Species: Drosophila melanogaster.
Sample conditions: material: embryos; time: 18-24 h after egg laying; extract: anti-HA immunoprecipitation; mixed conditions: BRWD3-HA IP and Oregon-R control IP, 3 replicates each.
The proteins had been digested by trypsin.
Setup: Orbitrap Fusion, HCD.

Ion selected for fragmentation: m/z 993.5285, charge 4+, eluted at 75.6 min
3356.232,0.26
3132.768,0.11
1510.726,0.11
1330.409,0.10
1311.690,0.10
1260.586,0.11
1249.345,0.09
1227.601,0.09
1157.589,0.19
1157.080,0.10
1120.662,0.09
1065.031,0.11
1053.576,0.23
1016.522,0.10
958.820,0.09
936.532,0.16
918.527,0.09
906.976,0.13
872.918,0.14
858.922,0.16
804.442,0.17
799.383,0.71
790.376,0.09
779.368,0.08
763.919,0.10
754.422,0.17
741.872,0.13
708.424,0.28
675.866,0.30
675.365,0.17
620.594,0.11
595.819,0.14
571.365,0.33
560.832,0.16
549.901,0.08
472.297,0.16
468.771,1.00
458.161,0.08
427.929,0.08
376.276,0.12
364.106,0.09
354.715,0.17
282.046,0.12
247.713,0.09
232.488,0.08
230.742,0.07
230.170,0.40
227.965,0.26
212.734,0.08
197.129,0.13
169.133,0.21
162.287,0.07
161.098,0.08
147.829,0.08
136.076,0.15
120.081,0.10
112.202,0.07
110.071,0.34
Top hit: [+229.1629]-EIVHIDIANDPVLPADYK[+229.1629]PDEDPTTYQSK[+229.1629] [fairly confident, 90%]
Chemical formula: C170[13C]12H283N38[15N]3O57
Precursor mass error: +0.7 ppm
Matched intensity: 46%
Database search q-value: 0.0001
Protein's organism: Drosophila melanogaster
Neutral mass: 3970.085 Da
Fragment matches: 110.07 [immonium H]; 136.08 [immonium Y]; 230.17 [intact tag]; 354.72 [b4(2+)]; 376.28 [y1]; 468.77 [b6(2+)]; 472.30 [b2]; 560.83 [b8(2+)]; 571.37 [b3]; 675.37 [b10(2+)]; 708.42 [b4]; 804.44 [int PADYK[+229.1629]]; 918.53 [b6-H2O]; 936.53 [b6]; 1053.58 [y7]; 1120.66 [b8]; 1157.08 [y16(2+)]; 1157.59 [y16(2+) M+1]; 1311.69 [y19(2+)]